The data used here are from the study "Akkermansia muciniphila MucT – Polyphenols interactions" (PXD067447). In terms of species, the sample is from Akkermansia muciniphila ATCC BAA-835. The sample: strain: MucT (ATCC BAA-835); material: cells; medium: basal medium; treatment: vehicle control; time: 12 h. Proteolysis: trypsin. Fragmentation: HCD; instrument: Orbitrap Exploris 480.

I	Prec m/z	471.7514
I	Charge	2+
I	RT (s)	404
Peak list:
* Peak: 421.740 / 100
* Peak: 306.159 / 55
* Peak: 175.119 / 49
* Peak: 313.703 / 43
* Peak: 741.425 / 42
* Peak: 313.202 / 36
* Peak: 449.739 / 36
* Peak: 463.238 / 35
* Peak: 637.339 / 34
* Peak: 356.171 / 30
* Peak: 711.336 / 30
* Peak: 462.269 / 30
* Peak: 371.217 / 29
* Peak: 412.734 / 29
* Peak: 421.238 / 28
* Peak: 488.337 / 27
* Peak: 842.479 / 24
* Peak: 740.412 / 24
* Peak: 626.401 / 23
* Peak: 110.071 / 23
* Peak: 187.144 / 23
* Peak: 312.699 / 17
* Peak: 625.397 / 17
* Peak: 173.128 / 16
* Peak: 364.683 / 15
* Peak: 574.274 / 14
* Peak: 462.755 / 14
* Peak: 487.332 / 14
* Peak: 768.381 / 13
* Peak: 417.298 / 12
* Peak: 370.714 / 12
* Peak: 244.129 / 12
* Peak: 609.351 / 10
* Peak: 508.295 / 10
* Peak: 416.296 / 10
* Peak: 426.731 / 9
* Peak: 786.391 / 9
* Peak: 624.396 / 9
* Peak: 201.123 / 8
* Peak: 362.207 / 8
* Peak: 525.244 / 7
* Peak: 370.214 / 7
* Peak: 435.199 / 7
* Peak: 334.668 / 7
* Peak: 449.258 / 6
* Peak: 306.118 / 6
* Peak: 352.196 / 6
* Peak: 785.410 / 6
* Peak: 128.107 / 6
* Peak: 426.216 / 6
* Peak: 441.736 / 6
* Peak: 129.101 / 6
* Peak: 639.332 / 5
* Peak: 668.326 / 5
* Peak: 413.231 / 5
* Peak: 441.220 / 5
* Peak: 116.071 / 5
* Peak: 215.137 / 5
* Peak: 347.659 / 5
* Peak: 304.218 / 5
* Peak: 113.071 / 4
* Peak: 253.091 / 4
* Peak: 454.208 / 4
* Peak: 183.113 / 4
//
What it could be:
1. TLHREMR (confidence 0.95)
Chemical formula: C38H67N15O11S; Calculated mass: 941.4865 Da; Mass error: +1.8 ppm; Share of listed intensity explained: 31%; Backbone bonds with an ion: 5 of 6; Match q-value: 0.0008; Protein: Large ribosomal subunit protein bL33 (rpmG, B2ULP6); Observed mass: 941.488 Da
Labelled peaks:
y1: 175.119
y2: 306.159
y3: 435.199
y5^2+: 364.683
b2: 215.137
b3: 352.196
b4: 508.295
b5: 637.339
b6: 768.381
y4-NH3: 574.274
y5-NH3: 711.336
y5-NH3^2+: 356.171
a2: 187.144
precursor-NH3^2+: 463.238
immonium H: 110.071